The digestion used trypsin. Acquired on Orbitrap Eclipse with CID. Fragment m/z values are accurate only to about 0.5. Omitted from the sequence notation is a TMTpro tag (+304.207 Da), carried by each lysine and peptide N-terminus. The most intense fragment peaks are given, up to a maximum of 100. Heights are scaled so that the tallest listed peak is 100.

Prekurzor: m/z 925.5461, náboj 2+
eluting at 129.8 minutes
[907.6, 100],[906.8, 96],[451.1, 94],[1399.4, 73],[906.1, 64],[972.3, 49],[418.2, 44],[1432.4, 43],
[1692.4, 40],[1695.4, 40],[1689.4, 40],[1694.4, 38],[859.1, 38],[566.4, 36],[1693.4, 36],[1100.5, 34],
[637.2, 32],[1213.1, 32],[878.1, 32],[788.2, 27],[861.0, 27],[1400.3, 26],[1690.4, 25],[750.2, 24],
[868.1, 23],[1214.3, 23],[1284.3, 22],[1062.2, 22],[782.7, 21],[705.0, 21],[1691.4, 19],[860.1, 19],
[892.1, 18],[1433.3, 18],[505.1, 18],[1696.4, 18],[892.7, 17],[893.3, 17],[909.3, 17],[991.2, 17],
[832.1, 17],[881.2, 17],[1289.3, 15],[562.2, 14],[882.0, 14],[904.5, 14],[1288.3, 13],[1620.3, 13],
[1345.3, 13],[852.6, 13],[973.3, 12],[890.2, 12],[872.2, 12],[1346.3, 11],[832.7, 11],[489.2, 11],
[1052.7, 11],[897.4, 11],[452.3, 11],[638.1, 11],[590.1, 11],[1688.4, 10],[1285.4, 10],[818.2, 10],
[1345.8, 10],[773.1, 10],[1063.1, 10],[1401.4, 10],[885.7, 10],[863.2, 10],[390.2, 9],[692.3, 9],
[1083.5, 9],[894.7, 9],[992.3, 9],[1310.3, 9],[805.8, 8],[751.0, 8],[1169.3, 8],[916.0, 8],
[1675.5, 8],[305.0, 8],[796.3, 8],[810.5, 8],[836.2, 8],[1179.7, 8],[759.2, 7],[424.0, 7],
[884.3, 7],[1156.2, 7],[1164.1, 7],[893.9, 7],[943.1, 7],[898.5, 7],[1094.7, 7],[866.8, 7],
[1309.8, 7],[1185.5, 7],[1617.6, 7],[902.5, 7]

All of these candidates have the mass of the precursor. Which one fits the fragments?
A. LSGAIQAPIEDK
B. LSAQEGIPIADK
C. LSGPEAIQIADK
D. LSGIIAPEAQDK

C fits best.

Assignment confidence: 99%
Fragment assignments: 451.1: y1 | 1399.4: b11 | 972.3: b7 | 418.2: b1 | 1432.4: y11 | 859.1: b6 | 566.4: y2 | 1100.5: b8 | 637.2: y3 | 878.1: y5 | 788.2: b5 | 1400.3: b11 iso1 | 750.2: y4 | 1062.2: y7 | 860.1: b6 iso1 | 1433.3: y11 iso1 | 505.1: b2 | 991.2: y6 | 562.2: b3 | 1288.3: y9 | 973.3: b7 iso1 | 452.3: y1 iso1 | 638.1: y3 iso1 | 1345.8: y10 | 1063.1: y7 iso1 | 390.2: a1 | 1083.5: b8-NH3 | 992.3: y6 iso1 | 751.0: y4 iso1 | 1185.5: a9